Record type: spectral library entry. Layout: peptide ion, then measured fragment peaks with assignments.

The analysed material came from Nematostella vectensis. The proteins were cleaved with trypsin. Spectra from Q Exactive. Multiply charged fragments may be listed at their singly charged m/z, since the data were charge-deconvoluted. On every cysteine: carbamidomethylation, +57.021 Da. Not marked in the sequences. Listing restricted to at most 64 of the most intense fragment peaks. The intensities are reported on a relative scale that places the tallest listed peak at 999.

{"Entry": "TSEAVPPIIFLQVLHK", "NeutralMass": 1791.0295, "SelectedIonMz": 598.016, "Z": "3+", "peaks": [[126.055, 12], [127.050, 12], [129.102, 26, "y1-H2O"], [130.086, 14, "y1-NH3"], [136.076, 13], [143.082, 35], [147.113, 18, "y1"], [161.092, 100, "a2"], [169.134, 16, "VP-CO internal"], [171.076, 58, "b2-H2O"], [173.093, 14, "EA-CO internal"], [183.077, 11, "EA-H2O internal"], [183.149, 32, "PI-CO internal"], [185.092, 11], [189.087, 83, "b2"], [197.128, 12, "VP internal"], [199.071, 16, "SE-H2O internal"], [199.180, 16, "II-CO internal"], [201.087, 40, "EA internal"], [211.144, 26, "PI internal"], [217.082, 27, "SE internal"], [227.176, 12, "II internal"], [233.164, 16, "IF-CO internal"], [251.150, 14, "LH internal"], [261.160, 13, "IF internal"], [266.161, 30, "y2-H2O"], [284.172, 66, "y2"], [288.119, 46, "SEA internal"], [300.119, 59, "b3-H2O"], [308.197, 60, "PPI internal"], [318.129, 33, "b3"], [371.157, 23, "b4-H2O"], [389.167, 46, "b4"], [397.256, 21, "y3"], [421.281, 46, "PPII internal"], [460.239, 10, "a5"], [470.222, 14, "b5-H2O"], [488.235, 19, "b5"], [496.331, 14], [556.227, 23], [568.353, 18, "PPIIF internal"], [585.286, 15, "b6"], [607.360, 16, "y5-NH3"], [624.381, 31, "y5"], [737.465, 57, "y6"], [795.429, 19, "b8"], [809.494, 17], [884.534, 100, "y7"], [908.556, 32], [997.619, 69, "y8"], [1021.642, 37], [1110.697, 26, "y9"], [1158.704, 45], [1176.712, 40], [1207.756, 172, "y10"], [1286.798, 59], [1304.808, 999, "y11"], [1403.876, 14, "y12"]]}
Estimated probability: 0.99

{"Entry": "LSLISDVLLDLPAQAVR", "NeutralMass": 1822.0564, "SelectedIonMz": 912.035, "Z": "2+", "peaks": [[129.103, 231], [130.086, 99], [136.076, 83], [147.113, 99], [159.092, 155], [173.129, 68, "a2"], [175.119, 150, "y1"], [183.113, 55, "b2-H2O"], [199.180, 93], [201.105, 49], [201.123, 170, "b2"], [246.181, 71], [262.119, 81], [274.187, 54, "y2"], [296.197, 584, "b3-H2O"], [302.133, 73, "SDV internal"], [314.207, 273, "b3"], [345.224, 57, "y3"], [383.228, 68], [399.296, 113, "a4"], [409.191, 85], [415.218, 125, "ISDV internal"], [427.292, 77, "b4"], [429.234, 109, "LISD internal"], [430.302, 93], [480.245, 68], [484.239, 115], [486.274, 76], [498.256, 113], [507.266, 63], [516.268, 55], [528.302, 134], [567.362, 93], [597.324, 356], [615.333, 191], [624.370, 56], [629.347, 81, "b6"], [641.374, 941, "y6"], [710.410, 223, "b7-H2O"], [728.419, 179, "b7"], [754.457, 855, "y7"], [756.444, 57], [823.493, 67, "b8-H2O"], [841.501, 83, "b8"], [865.523, 180], [869.483, 946, "y8"], [889.485, 89], [897.477, 57], [922.552, 92], [936.569, 65, "b9-H2O"], [982.567, 877, "y9"], [993.575, 54], [1000.511, 57], [1036.550, 72], [1095.652, 999, "y10"], [1135.625, 155], [1194.724, 251, "y11"], [1232.642, 56], [1249.667, 201], [1309.753, 264, "y12"], [1396.779, 766, "y13"], [1435.751, 139], [1509.856, 63, "y14"], [1694.891, 114]]}
Estimated probability: 0.99